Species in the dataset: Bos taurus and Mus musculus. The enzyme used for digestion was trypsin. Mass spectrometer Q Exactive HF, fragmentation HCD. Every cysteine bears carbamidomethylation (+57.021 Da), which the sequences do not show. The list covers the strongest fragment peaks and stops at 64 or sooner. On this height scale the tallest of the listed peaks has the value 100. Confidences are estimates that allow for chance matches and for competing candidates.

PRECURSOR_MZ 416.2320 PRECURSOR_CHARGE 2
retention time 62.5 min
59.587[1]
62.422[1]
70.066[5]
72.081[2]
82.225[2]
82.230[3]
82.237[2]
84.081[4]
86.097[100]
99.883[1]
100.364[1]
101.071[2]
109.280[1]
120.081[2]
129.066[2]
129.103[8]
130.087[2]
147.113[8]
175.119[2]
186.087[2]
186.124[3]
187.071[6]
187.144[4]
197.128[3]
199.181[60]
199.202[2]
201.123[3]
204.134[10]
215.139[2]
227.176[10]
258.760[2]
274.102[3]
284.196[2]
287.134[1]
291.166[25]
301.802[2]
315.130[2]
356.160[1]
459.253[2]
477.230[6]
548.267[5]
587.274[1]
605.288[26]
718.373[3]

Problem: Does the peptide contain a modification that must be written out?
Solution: The answer is no.

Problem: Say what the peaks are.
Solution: 147.113 is y1+ | 204.134 is y2+ | 291.166 is y3+ | 477.230 is y5+ | 548.267 is y6+ | 605.288 is y7+ | 718.373 is y8+ | 227.176 is b2+ | 284.196 is b3+ | 129.103 is y1-H2O+ | 130.087 is y1-NH3+ | 186.124 is y2-H2O+ | 587.274 is y7-H2O+ | 199.181 is a2+ | 101.071 is GA-CO internal | 129.066 is GA internal | 186.087 is GAG internal | 187.071 is GE internal | 274.102 is GES internal | 315.130 is GAGE internal | 84.081 is immonium K-NH3 | 86.097 is immonium L/I

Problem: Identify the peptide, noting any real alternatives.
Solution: LLGAGESGK
Conf.: confident, 99%
Runners-up: none found

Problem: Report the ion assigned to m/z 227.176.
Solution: The peak at m/z 227.176 is assigned to b2+, which represents the first 2 residues (LL), charge 1+.

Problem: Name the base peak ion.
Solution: Identity of m/z 86.097: immonium L/I - the immonium ion of leucine or isoleucine.

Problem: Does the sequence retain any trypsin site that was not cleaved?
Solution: None.

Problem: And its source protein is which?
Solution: Guanine nucleotide-binding protein G(s) subunit alpha isoforms short (GNAS, P04896, Bos taurus), residues 45 to 53; the same sequence is also encoded elsewhere (other genes: 23).